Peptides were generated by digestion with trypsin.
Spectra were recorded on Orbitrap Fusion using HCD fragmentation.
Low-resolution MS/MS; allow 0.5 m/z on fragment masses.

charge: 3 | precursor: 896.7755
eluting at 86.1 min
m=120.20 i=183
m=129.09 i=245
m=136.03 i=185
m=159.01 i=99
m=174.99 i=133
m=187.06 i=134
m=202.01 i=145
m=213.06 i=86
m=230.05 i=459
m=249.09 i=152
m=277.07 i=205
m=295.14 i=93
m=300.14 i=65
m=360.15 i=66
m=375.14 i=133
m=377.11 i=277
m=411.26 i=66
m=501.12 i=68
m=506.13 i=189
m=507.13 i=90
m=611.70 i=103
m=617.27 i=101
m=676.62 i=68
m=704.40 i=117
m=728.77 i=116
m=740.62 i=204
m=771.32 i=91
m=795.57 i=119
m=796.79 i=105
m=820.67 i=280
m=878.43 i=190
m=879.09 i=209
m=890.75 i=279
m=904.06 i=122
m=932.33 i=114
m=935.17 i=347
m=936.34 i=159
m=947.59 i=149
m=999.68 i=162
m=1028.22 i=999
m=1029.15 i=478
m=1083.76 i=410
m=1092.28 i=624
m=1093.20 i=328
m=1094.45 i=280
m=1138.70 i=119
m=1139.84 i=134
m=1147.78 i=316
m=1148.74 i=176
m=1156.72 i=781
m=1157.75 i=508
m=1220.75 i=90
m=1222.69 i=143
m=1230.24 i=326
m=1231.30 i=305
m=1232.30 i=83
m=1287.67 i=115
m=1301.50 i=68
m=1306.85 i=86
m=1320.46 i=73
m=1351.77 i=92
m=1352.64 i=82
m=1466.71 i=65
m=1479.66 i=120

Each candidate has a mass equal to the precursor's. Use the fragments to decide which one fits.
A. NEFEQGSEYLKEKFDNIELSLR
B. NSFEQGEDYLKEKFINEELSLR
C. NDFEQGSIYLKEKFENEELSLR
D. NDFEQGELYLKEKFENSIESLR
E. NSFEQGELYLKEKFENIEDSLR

D fits best.

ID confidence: 99%
Matched peaks: 174.99 y1, 375.14 y3, 617.27 y5, 704.40 y6, 947.59 y8, 1094.45 y9, 1222.69 y10, 611.70 y10^2, 1351.77 y11, 676.62 y11^2, 1479.66 y12, 740.62 y12^2, 878.43 y14^2, 935.17 y15^2, 999.68 y16^2, 1028.22 y17^2, 1092.28 y18^2, 1156.72 y19^2, 1230.24 y20^2, 820.67 y20^3, 1287.67 y21^2, 230.05 b2, 377.11 b3, 506.13 b4, 1466.71 b12, 300.14 y5-H2O^2, 213.06 b2-NH3, 360.15 b3-NH3, 1320.46 b11-NH3, 202.01 a2, 890.75 precursor-H2O^3, 136.03 Imm-Y, 1352.64 y11 13C